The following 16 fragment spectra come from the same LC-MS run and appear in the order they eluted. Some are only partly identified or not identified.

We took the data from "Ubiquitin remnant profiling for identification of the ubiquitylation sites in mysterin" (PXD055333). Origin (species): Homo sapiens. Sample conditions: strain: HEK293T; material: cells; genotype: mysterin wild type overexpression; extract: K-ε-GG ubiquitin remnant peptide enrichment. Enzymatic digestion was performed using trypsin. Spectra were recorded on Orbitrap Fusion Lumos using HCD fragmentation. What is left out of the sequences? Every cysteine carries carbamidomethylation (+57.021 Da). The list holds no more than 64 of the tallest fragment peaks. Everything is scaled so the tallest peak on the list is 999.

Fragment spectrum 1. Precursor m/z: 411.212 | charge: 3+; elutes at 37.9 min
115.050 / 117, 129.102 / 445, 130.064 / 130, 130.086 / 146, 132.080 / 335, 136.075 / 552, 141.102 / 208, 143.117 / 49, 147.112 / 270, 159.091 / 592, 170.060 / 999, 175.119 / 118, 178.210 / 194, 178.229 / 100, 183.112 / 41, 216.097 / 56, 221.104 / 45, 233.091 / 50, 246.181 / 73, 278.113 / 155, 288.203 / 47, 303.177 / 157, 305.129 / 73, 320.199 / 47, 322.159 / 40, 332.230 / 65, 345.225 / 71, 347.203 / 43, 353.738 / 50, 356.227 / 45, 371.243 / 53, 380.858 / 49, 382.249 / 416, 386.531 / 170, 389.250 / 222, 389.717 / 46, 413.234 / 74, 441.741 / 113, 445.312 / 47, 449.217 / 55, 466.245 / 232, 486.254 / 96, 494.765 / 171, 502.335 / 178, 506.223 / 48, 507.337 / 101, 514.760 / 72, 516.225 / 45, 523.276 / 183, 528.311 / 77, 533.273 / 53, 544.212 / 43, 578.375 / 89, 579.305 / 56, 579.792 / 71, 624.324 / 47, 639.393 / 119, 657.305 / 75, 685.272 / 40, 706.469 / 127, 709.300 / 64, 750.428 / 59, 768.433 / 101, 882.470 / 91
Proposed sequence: WYNEHLK[GG]K
Assignment confidence: 0.99
Competing matches: none close
Mods: a diglycine remnant of ubiquitin on K7; Chemical formula: C57H82N16O15; Monoisotopic mass: 1230.6146 Da; Share of listed intensity explained: 37%; Organism: Homo sapiens; Neutral mass: 1230.614 Da; Residues whose order the peaks leave open: none
Peak assignments:
147.112,y1
389.250,y2
502.335,y3
639.393,y4
320.199,y4²⁺
768.433,y5
882.470,y6
441.741,y6²⁺
523.276,y7²⁺
129.102,y1-H2O
130.086,y1-NH3
750.428,y5-H2O
514.760,y7-NH3²⁺
544.212,int. YNEH
136.075,Y immonium
159.091,W immonium

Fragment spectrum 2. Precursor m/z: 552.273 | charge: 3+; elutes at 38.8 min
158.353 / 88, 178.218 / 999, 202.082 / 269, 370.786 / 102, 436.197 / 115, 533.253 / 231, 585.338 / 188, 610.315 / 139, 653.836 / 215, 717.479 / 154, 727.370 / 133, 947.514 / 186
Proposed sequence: SNFSNSADDIK[GG]SKK
Assignment confidence: 0.40
Competing matches: SNFSNSADDIKSK[GG]K 0.40
Organism: Homo sapiens; Neutral mass: 1653.797 Da
Peak assignments, taking the likeliest candidate:
947.514,y7
610.315,y10²⁺
653.836,y11²⁺
727.370,y12²⁺
202.082,b2

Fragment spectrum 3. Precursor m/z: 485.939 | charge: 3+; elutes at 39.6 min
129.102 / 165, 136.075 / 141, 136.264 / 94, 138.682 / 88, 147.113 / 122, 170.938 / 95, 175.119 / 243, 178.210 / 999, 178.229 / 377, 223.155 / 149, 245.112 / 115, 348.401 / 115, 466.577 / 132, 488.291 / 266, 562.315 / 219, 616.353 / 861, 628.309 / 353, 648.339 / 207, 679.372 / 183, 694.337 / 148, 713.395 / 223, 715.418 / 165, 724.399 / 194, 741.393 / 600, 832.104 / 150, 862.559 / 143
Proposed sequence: VDREQLVQK[GG]AR
Assignment confidence: 0.99
Competing matches: none close
Mods: a diglycine remnant of ubiquitin on K9; Chemical formula: C60H106N22O20; Monoisotopic mass: 1454.7954 Da; Share of listed intensity explained: 41%; Organism: Homo sapiens; Neutral mass: 1454.795 Da; Residues whose order the peaks leave open: V1-Q5, K9-A10
Peak assignments:
175.119,y1
488.291,y3
616.353,y4
715.418,y5
628.309,b5
741.393,b6
713.395,a6

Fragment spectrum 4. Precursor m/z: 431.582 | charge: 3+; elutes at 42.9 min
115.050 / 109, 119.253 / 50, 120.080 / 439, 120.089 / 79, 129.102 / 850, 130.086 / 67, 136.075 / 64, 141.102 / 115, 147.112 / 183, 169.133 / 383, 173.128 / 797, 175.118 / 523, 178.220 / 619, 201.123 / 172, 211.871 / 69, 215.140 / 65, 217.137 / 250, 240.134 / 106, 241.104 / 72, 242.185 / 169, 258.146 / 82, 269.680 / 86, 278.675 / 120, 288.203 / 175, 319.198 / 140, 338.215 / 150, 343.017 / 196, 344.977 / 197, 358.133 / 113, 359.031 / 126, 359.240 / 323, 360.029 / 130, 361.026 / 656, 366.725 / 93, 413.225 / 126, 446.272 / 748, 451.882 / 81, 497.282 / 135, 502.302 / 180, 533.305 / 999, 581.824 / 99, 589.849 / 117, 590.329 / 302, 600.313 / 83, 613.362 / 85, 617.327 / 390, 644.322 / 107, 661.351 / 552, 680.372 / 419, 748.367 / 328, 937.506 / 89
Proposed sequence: LKEK[GG]FSSALR
Assignment confidence: 0.80
Competing matches: LK[GG]EKFSSALR 0.20
Organism: Homo sapiens; Neutral mass: 1291.724 Da
Peak assignments, taking the likeliest candidate:
175.118,y1
288.203,y2
359.240,y3
446.272,y4
533.305,y5
680.372,y6
590.329,y9²⁺
242.185,b2
613.362,b4
258.146,y5-H2O²⁺
120.080,F immonium

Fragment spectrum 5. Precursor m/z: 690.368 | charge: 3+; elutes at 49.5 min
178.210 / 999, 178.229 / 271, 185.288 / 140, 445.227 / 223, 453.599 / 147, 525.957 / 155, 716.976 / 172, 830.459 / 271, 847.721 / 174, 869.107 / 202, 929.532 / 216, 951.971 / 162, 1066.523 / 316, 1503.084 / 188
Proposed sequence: GGQEK[GG]QGEVIVSIEEKPK
Assignment confidence: 0.60
Competing matches: none close
Neutral mass: 2068.082 Da
Peak assignments:
830.459,y7
929.532,y8

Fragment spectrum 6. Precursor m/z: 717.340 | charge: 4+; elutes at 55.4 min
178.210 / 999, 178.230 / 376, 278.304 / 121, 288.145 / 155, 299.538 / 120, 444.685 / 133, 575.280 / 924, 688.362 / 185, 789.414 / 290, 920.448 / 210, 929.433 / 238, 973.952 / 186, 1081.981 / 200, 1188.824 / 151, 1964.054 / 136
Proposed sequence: SKIK[GG]DDGPSQSESATETAMTLPSESR
Assignment confidence: 0.30
Competing matches: SK[GG]IKDDGPSQSESATETAMTLPSESR 0.30
Neutral mass: 2865.331 Da
Peak assignments, taking the likeliest candidate:
575.280,y5
288.145,y5²⁺
688.362,y6
789.414,y7
920.448,y8
973.952,b18²⁺
1081.981,y21-H2O²⁺
929.433,b17-H2O²⁺

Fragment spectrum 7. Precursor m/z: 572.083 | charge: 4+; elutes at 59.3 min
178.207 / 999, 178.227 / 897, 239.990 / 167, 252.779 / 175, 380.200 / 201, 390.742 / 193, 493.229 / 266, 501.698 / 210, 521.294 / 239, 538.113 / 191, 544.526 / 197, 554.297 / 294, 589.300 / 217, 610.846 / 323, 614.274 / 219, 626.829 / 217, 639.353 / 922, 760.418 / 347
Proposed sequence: K[GG]PLTVLNKGLENPLPERPR
Assignment confidence: 0.30
Competing matches: KPLTVLNK[GG]GLENPLPERPR 0.25
Neutral mass: 2284.303 Da
Peak assignments, taking the likeliest candidate:
554.297,y9²⁺
610.846,y10²⁺
639.353,y11²⁺
760.418,y13²⁺

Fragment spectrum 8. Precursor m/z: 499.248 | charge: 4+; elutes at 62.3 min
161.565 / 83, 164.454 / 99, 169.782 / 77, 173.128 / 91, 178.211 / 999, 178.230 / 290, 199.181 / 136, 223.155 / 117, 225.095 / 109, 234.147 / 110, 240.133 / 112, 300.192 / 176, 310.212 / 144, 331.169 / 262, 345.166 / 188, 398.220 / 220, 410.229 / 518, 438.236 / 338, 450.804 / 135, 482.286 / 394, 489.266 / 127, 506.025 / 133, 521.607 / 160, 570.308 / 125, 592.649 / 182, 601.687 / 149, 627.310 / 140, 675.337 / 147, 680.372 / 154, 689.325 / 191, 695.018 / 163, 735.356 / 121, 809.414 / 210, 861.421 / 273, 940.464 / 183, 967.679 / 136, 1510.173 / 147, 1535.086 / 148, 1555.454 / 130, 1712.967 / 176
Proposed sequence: FLHPEVTETMEK[GG]GFSK
Assignment confidence: 0.90
Competing matches: none close
Mods: a diglycine remnant of ubiquitin on K12; Chemical formula: C89H136N22O28S; Monoisotopic mass: 1992.9615 Da; Share of listed intensity explained: 16%; Organism: Homo sapiens; Neutral mass: 1992.963 Da; Residues whose order the peaks leave open: F1-H3, P4-T9, G13-F14, S15-K16
Peak assignments:
234.147,y2
438.236,y4
680.372,y5
809.414,y6
940.464,y7
398.220,b3

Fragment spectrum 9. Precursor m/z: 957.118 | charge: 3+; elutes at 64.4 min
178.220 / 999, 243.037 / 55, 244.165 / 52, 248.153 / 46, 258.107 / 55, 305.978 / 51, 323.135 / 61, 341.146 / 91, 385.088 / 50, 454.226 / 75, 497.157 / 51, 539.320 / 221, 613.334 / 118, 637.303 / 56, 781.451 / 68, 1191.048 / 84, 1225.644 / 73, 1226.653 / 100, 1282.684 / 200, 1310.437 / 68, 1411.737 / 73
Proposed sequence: EQTLQGAEEDEDLEGPPSYK[GG]PPTPK
Assignment confidence: 0.90
Competing matches: none close
Mods: a diglycine remnant of ubiquitin on K20; Chemical formula: C123H189N31O48; Monoisotopic mass: 2868.3301 Da; Share of listed intensity explained: 46%; Organism: Homo sapiens; Neutral mass: 2868.332 Da; Residues whose order the peaks leave open: E1-Q2, T3-L13, P16-Y19, P21-T23, P24-K25
Peak assignments:
244.165,y2
539.320,y5
781.451,y6
1225.644,y10
613.334,y10²⁺
1282.684,y11
1411.737,y12
258.107,b2
1191.048,y21-NH3²⁺
341.146,b3-H2O
454.226,b4-H2O
1226.653,y10 iso1

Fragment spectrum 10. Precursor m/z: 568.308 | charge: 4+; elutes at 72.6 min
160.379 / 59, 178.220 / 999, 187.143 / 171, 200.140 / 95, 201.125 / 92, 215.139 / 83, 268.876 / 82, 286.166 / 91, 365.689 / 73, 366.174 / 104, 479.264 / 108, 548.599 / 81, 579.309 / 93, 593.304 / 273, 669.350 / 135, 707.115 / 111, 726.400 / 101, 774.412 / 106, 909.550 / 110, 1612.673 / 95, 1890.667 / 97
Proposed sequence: HEVININLK[GG]NKPEWFFK
Assignment confidence: 0.60
Competing matches: HEVININLKNKPEWFFK[GG] 0.15; HEVININLKNK[GG]PEWFFK 0.10
Organism: Homo sapiens; Neutral mass: 2269.203 Da
Peak assignments, taking the likeliest candidate:
669.350,y9²⁺
366.174,b3
479.264,b4
593.304,b5
774.412,y11-NH3²⁺

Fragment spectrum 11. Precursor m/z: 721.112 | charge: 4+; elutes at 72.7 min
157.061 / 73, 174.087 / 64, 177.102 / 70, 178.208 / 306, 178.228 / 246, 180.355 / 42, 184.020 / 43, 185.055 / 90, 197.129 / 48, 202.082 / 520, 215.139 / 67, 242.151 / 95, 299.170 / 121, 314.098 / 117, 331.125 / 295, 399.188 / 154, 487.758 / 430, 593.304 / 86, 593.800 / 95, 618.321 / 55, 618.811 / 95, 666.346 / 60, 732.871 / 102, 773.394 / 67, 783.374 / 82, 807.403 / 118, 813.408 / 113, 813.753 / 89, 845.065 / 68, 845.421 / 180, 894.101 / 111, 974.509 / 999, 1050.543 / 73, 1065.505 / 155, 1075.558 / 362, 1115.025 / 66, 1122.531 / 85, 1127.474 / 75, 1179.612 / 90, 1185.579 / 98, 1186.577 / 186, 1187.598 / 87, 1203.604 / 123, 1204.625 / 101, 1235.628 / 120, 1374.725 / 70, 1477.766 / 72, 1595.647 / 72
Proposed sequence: SNELGDVGVHCVLQGLQTPSCK[GG]IQK
Assignment confidence: 0.65
Competing matches: SNELGDVGVHCVLQGLQTPSCKIQK[GG] 0.20
Organism: Homo sapiens; Neutral mass: 2880.419 Da
Peak assignments, taking the likeliest candidate:
974.509,y7
487.758,y7²⁺
1075.558,y8
1203.604,y9
813.408,y21³⁺
202.082,b2
331.125,b3
783.374,b15²⁺
773.394,y5-NH3
593.304,y9-H2O²⁺
593.800,y9-NH3²⁺
185.055,b2-NH3
314.098,b3-NH3
174.087,a2
242.151,int. LQ
299.170,int. LQG

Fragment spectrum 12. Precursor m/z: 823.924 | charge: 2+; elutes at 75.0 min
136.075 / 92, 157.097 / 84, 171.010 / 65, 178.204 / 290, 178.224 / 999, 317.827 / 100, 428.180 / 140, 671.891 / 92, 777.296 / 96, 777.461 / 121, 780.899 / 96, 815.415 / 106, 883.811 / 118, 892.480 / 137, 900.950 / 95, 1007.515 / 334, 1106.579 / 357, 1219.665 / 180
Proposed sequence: SPNELVDDLFK[GG]GAK
Assignment confidence: 0.55
Competing matches: SPNELVDDLFKGAK[GG] 0.35
Organism: Homo sapiens; Neutral mass: 1645.833 Da
Peak assignments, taking the likeliest candidate:
777.461,y6
892.480,y7
1007.515,y8
1106.579,y9
1219.665,y10
428.180,b4
157.097,a2
815.415,parent-NH3²⁺

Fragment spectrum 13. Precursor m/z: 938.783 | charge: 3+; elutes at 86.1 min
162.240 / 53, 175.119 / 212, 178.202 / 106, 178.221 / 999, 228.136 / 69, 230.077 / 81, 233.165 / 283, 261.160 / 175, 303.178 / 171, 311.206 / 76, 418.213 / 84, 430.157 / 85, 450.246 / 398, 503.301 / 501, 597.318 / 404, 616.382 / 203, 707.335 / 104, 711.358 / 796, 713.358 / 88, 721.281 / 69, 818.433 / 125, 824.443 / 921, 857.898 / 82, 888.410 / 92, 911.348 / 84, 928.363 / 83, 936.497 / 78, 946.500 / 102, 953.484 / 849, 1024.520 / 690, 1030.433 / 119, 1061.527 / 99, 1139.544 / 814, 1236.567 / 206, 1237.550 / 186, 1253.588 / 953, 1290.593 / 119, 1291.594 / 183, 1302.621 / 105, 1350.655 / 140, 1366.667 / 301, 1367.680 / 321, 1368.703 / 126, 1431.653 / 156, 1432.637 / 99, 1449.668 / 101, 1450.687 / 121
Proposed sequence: IFK[GG]ISDQDNDGTLNDAELNFFQR
Assignment confidence: 0.99
Competing matches: none close
Mods: a diglycine remnant of ubiquitin on K3; Chemical formula: C122H184N34O43; Monoisotopic mass: 2813.3257 Da; Share of listed intensity explained: 76%; Organism: Homo sapiens; Neutral mass: 2813.327 Da; Residues whose order the peaks leave open: I1-F2, S5-D6, N9-D10, G11-T12
Peak assignments:
175.119,y1
303.178,y2
450.246,y3
597.318,y4
711.358,y5
824.443,y6
953.484,y7
1024.520,y8
1139.544,y9
1253.588,y10
1366.667,y11
261.160,b2
503.301,b3
616.382,b4
818.433,b6
946.500,b7
1061.527,b8
1290.593,b10
1236.567,y10-NH3
1450.687,y12-NH3
1431.653,b12-NH3
233.165,a2
228.136,int. LN
230.077,int. DN
430.157,int. NDAE
1291.594,b10 iso1
1367.680,y11 iso1

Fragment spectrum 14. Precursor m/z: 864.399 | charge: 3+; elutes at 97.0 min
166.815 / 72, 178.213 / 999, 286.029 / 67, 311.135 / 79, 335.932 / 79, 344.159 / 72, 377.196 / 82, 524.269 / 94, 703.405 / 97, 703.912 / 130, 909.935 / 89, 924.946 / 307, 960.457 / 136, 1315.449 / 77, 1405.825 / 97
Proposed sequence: ETMYFAPSMK[GG]DFTQYIFTEK
Assignment confidence: 0.55
Competing matches: none close
Neutral mass: 2590.175 Da
Peak assignments:
377.196,y3
524.269,y4
924.946,y14²⁺
960.457,y15²⁺

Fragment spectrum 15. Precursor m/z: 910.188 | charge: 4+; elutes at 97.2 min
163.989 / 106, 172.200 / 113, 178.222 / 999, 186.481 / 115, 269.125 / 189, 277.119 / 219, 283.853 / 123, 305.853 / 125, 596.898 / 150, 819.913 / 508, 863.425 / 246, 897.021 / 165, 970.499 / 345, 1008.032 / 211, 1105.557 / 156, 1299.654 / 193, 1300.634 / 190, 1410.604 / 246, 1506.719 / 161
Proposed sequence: EFAYGGHPYPFSGIFEISPGNASELGETFK[GG]FK
Assignment confidence: 0.55
Competing matches: EFAYGGHPYPFSGIFEISPGNASELGETFKFK[GG] 0.05
Neutral mass: 3636.723 Da
Peak assignments, taking the likeliest candidate:
970.499,y7
1299.654,y10
819.913,y14²⁺
863.425,y15²⁺
277.119,b2
1410.604,b13
1105.557,y19-H2O²⁺
269.125,int. PGN

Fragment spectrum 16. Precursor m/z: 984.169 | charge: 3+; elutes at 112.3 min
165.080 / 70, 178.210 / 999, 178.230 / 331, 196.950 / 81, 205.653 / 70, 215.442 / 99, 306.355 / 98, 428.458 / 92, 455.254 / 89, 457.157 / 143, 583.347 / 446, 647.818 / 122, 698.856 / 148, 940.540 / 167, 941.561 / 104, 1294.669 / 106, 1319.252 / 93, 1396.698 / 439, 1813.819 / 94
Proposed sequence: LFGFK[GG]EDPFVFIPEDDPLFPPIEK
Assignment confidence: 0.60
Competing matches: none close
Neutral mass: 2949.485 Da
Peak assignments:
583.347,y5
940.540,y8
1396.698,y12
698.856,y12²⁺
1294.669,b10
647.818,b10²⁺
457.157,int. PEDD